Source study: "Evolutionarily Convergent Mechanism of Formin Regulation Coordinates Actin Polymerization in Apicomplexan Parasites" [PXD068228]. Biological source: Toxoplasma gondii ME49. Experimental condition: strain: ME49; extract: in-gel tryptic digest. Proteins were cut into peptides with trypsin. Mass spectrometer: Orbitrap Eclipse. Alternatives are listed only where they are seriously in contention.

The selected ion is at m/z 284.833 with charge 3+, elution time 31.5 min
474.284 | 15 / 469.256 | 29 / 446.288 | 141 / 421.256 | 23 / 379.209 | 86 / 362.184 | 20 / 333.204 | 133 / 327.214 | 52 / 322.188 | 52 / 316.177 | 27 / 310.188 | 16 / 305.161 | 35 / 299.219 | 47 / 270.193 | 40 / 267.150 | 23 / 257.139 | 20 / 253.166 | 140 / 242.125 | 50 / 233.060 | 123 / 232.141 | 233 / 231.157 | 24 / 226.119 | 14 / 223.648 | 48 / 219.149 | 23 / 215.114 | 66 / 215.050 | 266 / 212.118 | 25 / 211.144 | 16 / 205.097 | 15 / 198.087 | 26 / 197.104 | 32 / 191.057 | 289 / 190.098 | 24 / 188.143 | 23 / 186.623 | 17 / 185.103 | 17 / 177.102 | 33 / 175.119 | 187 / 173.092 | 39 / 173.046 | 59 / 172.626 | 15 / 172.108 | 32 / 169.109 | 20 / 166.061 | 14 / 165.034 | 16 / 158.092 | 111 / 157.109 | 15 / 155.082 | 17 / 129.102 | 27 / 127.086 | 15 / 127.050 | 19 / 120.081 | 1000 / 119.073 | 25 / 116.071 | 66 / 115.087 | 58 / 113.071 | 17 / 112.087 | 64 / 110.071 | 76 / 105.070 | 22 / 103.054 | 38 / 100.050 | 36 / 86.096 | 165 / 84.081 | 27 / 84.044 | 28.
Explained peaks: 175.119 is y1 +R; 232.141 is y2 +G; 379.209 is y3 +F; 270.193 is b2 +LR; 327.214 is b3 +G; 474.284 is b4 +F; 157.109 is y1-H2O; 158.092 is y1-NH3; 215.114 is y2-NH3; 362.184 is y3-NH3; 253.166 is b2-NH3; 127.086 is b2-NH3^2; 310.188 is b3-NH3; 299.219 is a3; 446.288 is a4; 177.102 is internal GF-CO; 205.097 is internal GF; 86.096 is L/I immonium; 112.087 is R-NH3 immonium; 120.081 is F immonium
Assignment: LRGFFGR
Assignment confidence: almost certain, 99%
Other candidates: -
Matched intensity: 55%
Bond coverage: 5 of 6
Neutral mass: 851.477 Da